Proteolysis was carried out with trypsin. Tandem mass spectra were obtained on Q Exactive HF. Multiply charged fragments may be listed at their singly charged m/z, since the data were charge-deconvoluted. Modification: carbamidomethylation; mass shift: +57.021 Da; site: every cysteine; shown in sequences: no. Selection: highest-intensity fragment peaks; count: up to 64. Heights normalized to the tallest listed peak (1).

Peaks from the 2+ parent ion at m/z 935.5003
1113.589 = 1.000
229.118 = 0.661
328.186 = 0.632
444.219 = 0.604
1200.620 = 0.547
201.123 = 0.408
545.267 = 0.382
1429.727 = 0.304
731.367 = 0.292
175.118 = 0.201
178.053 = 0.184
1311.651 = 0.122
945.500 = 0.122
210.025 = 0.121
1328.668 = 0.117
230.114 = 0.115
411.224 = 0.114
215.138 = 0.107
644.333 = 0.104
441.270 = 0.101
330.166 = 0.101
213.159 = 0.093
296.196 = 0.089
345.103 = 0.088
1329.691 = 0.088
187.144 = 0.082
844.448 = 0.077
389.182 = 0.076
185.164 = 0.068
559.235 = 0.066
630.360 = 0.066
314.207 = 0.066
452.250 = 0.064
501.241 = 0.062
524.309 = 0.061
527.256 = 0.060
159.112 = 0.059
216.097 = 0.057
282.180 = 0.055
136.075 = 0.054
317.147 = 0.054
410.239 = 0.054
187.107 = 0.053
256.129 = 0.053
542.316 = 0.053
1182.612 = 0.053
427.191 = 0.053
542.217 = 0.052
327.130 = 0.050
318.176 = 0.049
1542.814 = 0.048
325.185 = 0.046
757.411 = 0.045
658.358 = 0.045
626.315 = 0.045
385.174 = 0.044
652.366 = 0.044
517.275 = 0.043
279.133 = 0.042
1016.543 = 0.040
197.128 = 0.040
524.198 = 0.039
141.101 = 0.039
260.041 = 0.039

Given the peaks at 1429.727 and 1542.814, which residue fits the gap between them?
They sit 113.087 apart, and that matches leucine or isoleucine (L/I) (residue mass 113.084).

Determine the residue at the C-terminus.
Arginine [R].

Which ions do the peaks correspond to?
SV-CO internal 159.112
y1+ 175.118
IV-CO internal 185.164
SV internal 187.107
LT-CO internal 187.144
LT-H2O internal 197.128
a2+ 201.123
IV internal 213.159
LT internal 215.138
QS internal 216.097
b2+ 229.118
TQ internal 230.114
SPA internal 256.129
VLT-H2O internal 296.196
VLT internal 314.207
TQS internal 317.147
b3+ 328.186
y4-NH3+ 427.191
b4+ 441.270
y4+ 444.219
b5-H2O+ 524.309
y5-H2O+ 527.256
b5+ 542.316
y5+ 545.267
y6+ 644.333
b6-H2O+ 652.366
y7+ 731.367
b7+ 757.411
y8+ 844.448
y9+ 945.500
y10+ 1016.543
y11+ 1113.589
y12-H2O+ 1182.612
y12+ 1200.620
y13-NH3+ 1311.651
y13+ 1328.668
y14+ 1429.727
y15+ 1542.814

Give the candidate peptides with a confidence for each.
DIVLTQSPATLSVTPGDR - high, 99%

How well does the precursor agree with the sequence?
With a calculated m/z of 935.4995, the error comes to +0.9 ppm.

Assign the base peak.
The peak at m/z 1113.589 is assigned to y11+, which represents the last 11 residues (PATLSVTPGDR), charge 1+.

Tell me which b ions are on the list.
b2, b3, b4, b5 and b7.

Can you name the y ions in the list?
y1, y4, y5, y6, y7, y8, y9, y10, y11, y12, y13, y14 and y15.